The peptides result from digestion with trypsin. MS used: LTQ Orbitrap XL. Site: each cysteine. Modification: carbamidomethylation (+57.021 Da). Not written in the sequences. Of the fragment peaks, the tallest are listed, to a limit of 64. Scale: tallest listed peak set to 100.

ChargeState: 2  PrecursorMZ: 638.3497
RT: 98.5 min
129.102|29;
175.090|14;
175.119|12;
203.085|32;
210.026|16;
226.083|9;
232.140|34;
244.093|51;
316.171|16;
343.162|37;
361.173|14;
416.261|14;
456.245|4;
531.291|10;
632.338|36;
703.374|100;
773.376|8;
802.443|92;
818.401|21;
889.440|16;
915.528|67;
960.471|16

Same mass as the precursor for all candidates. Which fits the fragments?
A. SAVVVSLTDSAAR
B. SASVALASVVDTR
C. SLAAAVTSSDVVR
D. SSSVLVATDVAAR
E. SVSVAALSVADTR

Pick D, SSSVLVATDVAAR. Matched b and y ion counts: 1 for A, 1 for B, 1 for C, 8 for D and 1 for E.

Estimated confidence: firm
Interpreted peaks:
mz,ion
703.374,y(7)
802.443,y(8)
915.528,y(9)
244.093,b(3)-18
343.162,b(4)-18
632.338,y(6)
361.173,b(4)
416.261,y(4)
175.119,y(1)
531.291,y(5)
456.245,b(5)-18